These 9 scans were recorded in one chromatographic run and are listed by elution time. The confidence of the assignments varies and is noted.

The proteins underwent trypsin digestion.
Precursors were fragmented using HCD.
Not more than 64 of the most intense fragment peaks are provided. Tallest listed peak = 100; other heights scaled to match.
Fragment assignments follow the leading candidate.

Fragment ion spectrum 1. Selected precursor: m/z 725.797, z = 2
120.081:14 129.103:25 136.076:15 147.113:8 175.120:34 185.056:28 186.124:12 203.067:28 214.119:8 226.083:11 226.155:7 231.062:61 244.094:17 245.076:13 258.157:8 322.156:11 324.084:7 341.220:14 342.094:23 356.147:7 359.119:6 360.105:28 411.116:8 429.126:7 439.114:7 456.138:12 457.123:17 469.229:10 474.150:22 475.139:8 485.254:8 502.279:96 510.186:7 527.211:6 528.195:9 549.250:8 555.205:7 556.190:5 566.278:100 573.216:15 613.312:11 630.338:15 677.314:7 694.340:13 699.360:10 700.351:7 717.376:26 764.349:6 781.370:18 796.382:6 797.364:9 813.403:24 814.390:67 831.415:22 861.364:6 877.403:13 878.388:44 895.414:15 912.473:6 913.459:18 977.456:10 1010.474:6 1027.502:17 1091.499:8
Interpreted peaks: y_1 +R 175.120, y_2 +M(ox) 322.156, y_3 +F 469.229, y_4 +P 566.278, y_5 +Q 694.340, y_6 +S 781.370, y_7 +N(-nh3) 878.388, y_8 +V 977.456, y_9 +N 1091.499, b_2 +DD 231.062, b_3 +E 360.105, b_4 +N 474.150, b_5 +V 573.216, y_2-CH4SO 258.157, y_4-CH4SO 502.279, y_4-NH3 549.250, y_5-CH4SO 630.338, y_5-NH3 677.314, y_6-CH4SO 717.376, y_6-NH3 764.349, y_7-CH4SO 814.390, y_7-NH3 861.364, y_8-CH4SO 913.459, y_9-CH4SO 1027.502, b_3-H2O 342.094, b_4-H2O 456.138, b_4-NH3 457.123, b_5-H2O 555.205, b_5-NH3 556.190, a_2 203.067, internal N(-nh3)S 185.056, internal NV-CO 186.124, internal NV 214.119, internal EN-H2O 226.083, internal EN 244.094, internal DE 245.076, internal DEN 359.119, immonium F 120.081
Likeliest peptide: DDENVN(-nh3)SQPFM(ox)R
Certainty: more likely than not
Could also be: none close

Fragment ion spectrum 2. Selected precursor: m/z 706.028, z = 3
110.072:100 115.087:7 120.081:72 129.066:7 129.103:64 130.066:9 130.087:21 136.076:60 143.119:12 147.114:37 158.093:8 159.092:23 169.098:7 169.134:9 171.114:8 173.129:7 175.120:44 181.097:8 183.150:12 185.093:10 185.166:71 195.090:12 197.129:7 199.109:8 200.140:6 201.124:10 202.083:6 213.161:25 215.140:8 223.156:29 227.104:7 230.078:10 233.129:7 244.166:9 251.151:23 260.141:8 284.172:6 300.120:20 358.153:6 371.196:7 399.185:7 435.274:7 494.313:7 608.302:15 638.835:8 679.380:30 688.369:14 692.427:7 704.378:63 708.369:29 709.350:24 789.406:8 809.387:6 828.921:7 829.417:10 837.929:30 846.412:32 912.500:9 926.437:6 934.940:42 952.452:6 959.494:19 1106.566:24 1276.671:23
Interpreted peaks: y_1 +R 175.120, y_6 608.302, y_7 +T 709.350, y_8 +H 846.412, y_9 +L 959.494, y_10 +F 1106.566, y_12 +GL 1276.671, y_12++ 638.835, y_13++ +V 688.369, y_15++ +SD 789.406, y_16++ +P 837.929, b_2 +IV 213.161, b_13++ 704.378, y_1-NH3 158.093, y_16-H2O++ 828.921, y_16-NH3++ 829.417, a_2 185.166, internal GL-CO 143.119, internal GL 171.114, internal PS 185.093, internal ND-CO 202.083, internal LH-CO 223.156, internal ND 230.078, internal LH 251.151, internal DPS 300.120, immonium H 110.072, immonium F 120.081
Likeliest peptide: IVNDPSDVGLFLHTSGTTSR
Certainty: almost certain
Could also be: none close
Modifications: none
Calculated monoisotopic mass: 2115.0596 Da
Explained intensity: 57%

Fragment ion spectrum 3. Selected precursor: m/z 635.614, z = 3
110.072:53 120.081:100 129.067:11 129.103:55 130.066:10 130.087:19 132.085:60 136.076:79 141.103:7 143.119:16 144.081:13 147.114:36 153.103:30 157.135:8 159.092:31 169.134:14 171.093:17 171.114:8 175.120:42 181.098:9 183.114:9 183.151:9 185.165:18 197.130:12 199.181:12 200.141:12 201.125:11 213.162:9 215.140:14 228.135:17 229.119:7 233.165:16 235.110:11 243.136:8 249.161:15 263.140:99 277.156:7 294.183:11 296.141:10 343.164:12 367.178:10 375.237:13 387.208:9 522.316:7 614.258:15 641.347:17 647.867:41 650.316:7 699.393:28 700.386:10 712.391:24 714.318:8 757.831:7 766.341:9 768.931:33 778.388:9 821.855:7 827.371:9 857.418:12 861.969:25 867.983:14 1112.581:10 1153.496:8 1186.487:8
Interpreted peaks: none made
Likeliest peptide: none found

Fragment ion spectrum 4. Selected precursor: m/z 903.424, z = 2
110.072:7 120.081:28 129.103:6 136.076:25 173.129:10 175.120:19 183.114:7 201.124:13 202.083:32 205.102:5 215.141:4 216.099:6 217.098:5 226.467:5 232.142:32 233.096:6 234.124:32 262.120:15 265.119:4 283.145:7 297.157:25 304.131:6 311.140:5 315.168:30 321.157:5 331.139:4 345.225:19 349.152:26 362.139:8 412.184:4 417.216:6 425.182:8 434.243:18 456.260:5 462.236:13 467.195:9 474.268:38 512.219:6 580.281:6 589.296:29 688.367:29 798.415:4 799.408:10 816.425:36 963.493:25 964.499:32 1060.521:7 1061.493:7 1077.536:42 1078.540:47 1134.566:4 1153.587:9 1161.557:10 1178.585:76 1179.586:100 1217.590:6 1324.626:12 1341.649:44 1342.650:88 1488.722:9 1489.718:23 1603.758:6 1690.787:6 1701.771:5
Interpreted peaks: y_1 +R 175.120, y_2 +G 232.142, y_3 +I 345.225, y_4 +E 474.268, y_5 +D 589.296, y_6 +V 688.367, y_7 +Q 816.425, y_8 +F 963.493, y_9 +N 1077.536, y_10 +T 1178.585, y_11 +Y 1341.649, y_12 +F 1488.722, y_4-H2O 456.260, y_7-H2O 798.415, y_10-NH3 1161.557, y_11-NH3 1324.626, internal TN 216.099, internal NF-CO 234.124, internal NF 262.120, internal YT 265.119, internal FY-CO 283.145, internal FY 311.140, internal NFY 425.182, immonium F 120.081, immonium Y 136.076, y_8 M+1 964.499, y_9 M+1 1078.540, y_10 M+1 1179.586, y_11 M+1 1342.650, y_12 M+1 1489.718
Likeliest peptide: MANFYTNFQVDEIGR isolated at M+1
Certainty: almost certain
Could also be: none close
Modifications: none
Calculated monoisotopic mass: 1803.8250 Da
Explained intensity: 72%

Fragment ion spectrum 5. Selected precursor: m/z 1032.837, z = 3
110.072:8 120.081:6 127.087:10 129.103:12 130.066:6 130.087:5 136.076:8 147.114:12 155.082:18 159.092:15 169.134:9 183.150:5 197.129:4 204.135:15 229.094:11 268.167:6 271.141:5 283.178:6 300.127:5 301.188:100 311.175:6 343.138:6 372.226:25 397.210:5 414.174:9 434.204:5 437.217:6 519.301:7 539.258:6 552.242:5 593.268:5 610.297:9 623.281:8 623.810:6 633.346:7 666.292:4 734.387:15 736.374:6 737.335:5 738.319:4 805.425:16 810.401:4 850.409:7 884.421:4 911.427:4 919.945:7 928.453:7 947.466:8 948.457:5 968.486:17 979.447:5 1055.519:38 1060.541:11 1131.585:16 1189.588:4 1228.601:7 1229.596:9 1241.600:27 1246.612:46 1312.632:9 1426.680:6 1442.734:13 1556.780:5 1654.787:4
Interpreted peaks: y_1 +K 147.114, y_2 +G 204.135, y_3 +P 301.188, y_4 +A 372.226, y_7 +TNF 734.387, y_8 +A 805.425, y_9 +Y 968.486, y_10 +S 1055.519, y_11 +W 1241.600, y_12 +A 1312.632, y_13 +N 1426.680, b_2 +GP 155.082, b_3 +L 268.167, b_4 +E 397.210, b_8 810.401, b_9 +H 947.466, b_10 +L 1060.541, b_11 +A 1131.585, b_12 +D 1246.612, b_12++ 623.810, b_14 +PV 1442.734, b_15 +N 1556.780, b_18++ +NNA 928.453, y_1-H2O 129.103, y_1-NH3 130.087, y_3-H2O 283.178, b_12-H2O 1228.601, b_12-NH3 1229.596, b_17-NH3++ 884.421, b_18-NH3++ 919.945, a_2 127.087, internal PV-CO 169.134, internal PV 197.129, internal NN 229.094, internal PVN 311.175, internal NNN 343.138, internal NNNA 414.174, internal ATNF 434.204, internal LADH 437.217, internal PVNNN 539.258, internal PVNNNA 610.297, immonium H 110.072, immonium F 120.081, immonium Y 136.076, immonium W 159.092
Likeliest peptide: GPLENLADHLADPVNNNAWSYATNFAPGK
Certainty: more likely than not
Could also be: none close

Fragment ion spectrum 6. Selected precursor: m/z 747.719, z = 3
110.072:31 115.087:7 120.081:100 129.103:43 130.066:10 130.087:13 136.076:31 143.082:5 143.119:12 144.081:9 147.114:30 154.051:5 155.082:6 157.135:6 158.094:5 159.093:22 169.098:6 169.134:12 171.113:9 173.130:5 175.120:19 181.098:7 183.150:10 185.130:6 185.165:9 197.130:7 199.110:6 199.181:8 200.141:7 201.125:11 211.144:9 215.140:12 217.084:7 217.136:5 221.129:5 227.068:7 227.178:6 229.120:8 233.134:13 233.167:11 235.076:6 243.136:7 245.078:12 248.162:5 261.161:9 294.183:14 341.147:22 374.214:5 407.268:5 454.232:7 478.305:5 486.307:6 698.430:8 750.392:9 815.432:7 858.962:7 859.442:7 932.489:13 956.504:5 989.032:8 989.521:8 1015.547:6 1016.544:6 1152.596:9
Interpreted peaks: y_1 +K 147.114, y_2 +T 248.162, y_8 815.432, y_10 +SL 1015.547, b_2 +ED 245.078, y_1-H2O 129.103, y_1-NH3 130.087, b_2-H2O 227.068, a_2 217.084, immonium H 110.072, immonium F 120.081, y_10 M+1 1016.544
Likeliest peptide: EDFGSIDILVHSLANGPEVTK
Certainty: highly likely
Could also be: none close
Modifications: none
Calculated monoisotopic mass: 2240.1325 Da
Explained intensity: 36%

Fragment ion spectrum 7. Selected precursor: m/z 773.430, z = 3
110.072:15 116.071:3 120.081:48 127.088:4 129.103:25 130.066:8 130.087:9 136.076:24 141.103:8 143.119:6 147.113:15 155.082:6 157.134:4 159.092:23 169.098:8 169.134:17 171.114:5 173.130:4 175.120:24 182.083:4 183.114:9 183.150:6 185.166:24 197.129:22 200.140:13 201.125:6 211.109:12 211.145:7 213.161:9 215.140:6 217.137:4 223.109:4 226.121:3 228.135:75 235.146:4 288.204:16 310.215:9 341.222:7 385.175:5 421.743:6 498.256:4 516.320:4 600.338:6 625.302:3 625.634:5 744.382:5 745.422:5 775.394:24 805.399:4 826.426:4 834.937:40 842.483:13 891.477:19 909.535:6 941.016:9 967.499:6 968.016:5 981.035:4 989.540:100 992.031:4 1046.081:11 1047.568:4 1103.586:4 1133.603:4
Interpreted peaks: none made
Likeliest peptide: no confident match

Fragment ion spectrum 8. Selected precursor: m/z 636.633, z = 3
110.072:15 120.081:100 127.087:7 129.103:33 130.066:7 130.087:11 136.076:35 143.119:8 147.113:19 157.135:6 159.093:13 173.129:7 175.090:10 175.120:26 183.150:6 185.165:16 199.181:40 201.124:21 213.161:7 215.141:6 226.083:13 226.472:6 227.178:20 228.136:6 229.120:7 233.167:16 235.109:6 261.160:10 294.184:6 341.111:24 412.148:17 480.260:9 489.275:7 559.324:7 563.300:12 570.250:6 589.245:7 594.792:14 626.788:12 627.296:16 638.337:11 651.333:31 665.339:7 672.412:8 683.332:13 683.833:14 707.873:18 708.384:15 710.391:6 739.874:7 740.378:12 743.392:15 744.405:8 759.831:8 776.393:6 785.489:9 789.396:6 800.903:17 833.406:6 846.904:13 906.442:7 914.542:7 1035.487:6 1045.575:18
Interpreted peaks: y_1 +R 175.120, y_4 +TGF 480.260, y_5 +M(ox) 627.296, y_9++ 570.250, y_10++ +I 626.788, y_11++ +L 683.332, y_12++ +L 739.874, y_5-CH4SO 563.300, y_10-CH4SO++ 594.792, y_11-CH4SO++ 651.333, y_12-CH4SO++ 707.873, b_2-H2O 226.083, b_3-H2O 341.111, b_4-H2O 412.148, b_9-H2O 1035.487, immonium F 120.081, y_11++ M+1 683.833
Likeliest peptide: ENDALLIFDEVM(ox)TGFR with a sodium ion in place of a proton (+21.982 Da); the site is not settled
Certainty: about even
Could also be: none close

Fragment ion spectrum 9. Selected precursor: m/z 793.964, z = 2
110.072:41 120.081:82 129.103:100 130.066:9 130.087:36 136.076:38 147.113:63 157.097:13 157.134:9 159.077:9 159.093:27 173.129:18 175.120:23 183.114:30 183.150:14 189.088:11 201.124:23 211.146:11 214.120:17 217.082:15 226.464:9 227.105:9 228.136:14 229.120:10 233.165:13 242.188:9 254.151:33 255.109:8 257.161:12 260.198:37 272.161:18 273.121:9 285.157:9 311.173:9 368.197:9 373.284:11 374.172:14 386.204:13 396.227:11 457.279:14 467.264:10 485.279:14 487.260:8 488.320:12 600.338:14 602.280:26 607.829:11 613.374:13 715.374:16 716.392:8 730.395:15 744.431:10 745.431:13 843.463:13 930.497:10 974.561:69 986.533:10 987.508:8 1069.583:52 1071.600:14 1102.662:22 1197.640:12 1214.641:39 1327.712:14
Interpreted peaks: y_1 +K 147.113, y_2 +I 260.198, y_3 +I 373.284, y_8 974.561, y_9 +K 1102.662, y_14++ 744.431, b_2 +VG 157.097, b_3 +G 214.120, b_4 +A 285.157, b_6 +SL 485.279, b_7 +K 613.374, b_10 +PEF 986.533, b_12 +ID 1214.641, b_12++ 607.829, b_13 +I 1327.712, y_1-NH3 130.087, y_2-H2O 242.188, b_6-H2O 467.264, a_2 129.103, a_4 257.161, a_6 457.279, internal AS 159.077, internal SL-CO 173.129, internal SL-H2O 183.114, internal SL 201.124, internal PE 227.105, internal ID 229.120, internal ASL-H2O 254.151, internal ASL 272.161, internal GGAS 273.121, internal PEF 374.172, internal PEFI 487.260, internal PEFID 602.280, internal PEFIDI 715.374, immonium F 120.081
Likeliest peptide: VGGASLKPEFIDIIK
Certainty: almost certain
Could also be: none close
Modifications: none
Calculated monoisotopic mass: 1585.9079 Da
Explained intensity: 65%